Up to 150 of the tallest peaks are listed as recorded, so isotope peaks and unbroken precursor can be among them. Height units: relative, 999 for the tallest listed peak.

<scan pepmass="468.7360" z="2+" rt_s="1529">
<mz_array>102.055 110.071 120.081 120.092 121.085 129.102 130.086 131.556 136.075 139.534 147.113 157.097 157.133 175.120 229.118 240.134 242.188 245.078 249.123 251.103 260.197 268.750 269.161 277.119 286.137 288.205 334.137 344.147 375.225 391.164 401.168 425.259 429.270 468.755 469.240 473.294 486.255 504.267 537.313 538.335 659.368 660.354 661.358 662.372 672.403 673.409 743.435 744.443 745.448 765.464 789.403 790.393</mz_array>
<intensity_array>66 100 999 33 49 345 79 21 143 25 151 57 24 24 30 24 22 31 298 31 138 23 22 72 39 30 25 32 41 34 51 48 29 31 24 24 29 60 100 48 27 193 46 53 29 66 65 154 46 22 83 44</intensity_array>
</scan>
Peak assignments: {"120.081": "F immonium", "129.102": "y1-H2O+", "249.123": "a2+", "660.354": "y6+", "147.113": "y1+", "260.197": "y2+", "789.403": "y7+", "130.086": "y1-NH3+", "277.119": "b2+", "102.055": "E immonium", "504.267": "y4+", "157.097": "int(GV)", "401.168": "int(GVED)", "121.085": "F immonium iso1", "661.358": "y6+ iso1", "375.225": "y3+", "344.147": "int(VED)", "245.078": "int(ED)", "229.118": "int(VE)", "486.255": "y4-H2O+", "334.137": "b3+", "242.188": "y2-H2O+"}
First choice: FEGVEDLK
Conf.: confident
Alternatives: -
PTMs: none | Calculated monoisotopic mass: 935.4600 Da | Precursor error: -2.7 ppm | Matched intensity: 68% | Cleavages seen: 7 of 7 | Neutral mass: 935.457 Da | Residues the ladder does not order: none

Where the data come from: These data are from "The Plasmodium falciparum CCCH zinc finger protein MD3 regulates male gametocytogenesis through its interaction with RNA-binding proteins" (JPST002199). Recorded for this sample: organism: Plasmodium falciparum. The proteins were cleaved with trypsin. Fragmentation technique: HCD.